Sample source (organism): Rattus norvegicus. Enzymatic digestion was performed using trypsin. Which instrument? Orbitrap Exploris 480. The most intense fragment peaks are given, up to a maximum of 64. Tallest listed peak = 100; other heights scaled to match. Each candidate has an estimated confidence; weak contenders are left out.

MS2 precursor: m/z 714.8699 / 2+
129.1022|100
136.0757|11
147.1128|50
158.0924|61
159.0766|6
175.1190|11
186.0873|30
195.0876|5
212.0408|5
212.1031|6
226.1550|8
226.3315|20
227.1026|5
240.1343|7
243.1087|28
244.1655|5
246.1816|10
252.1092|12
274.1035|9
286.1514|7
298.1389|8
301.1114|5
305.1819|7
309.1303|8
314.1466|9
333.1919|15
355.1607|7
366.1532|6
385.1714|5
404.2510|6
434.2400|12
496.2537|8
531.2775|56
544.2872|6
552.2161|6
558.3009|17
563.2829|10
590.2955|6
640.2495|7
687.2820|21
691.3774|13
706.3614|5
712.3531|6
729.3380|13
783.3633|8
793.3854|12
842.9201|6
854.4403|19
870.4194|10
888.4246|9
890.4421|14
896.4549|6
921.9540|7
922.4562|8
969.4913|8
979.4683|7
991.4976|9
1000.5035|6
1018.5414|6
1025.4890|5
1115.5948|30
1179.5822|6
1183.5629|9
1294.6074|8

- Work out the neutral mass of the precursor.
  The value is 1427.725 Da, the product of (m/z − 1.00728) and 2.

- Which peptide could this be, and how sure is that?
  AGNAPKDEIESAVK [99%]

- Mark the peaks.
  129.1022 y1-H2O; 147.1128 y1; 1115.5948 y10; 243.1087 b3; 558.3009 y10^2; 890.4421 y8; 246.1816 y2; 314.1466 b4; 1183.5629 b12; 783.3633 b8; 286.1514 a4; 896.4549 b9; 404.2510 y4; 1018.5414 y9; 712.3531 internal PKDEIE; 706.3614 parent-NH3^2; 1025.4890 b10
Likely co-fragmented peptide: NADGTVKYDSTHYKETWK/3 at m/z 715.01, with 186.0873 b2; 333.1919 y2; 434.2400 y3; 563.2829 y4; 691.3774 y5; 854.4403 y6; 991.4976 y7; 1179.5822 y9; 1294.6074 y10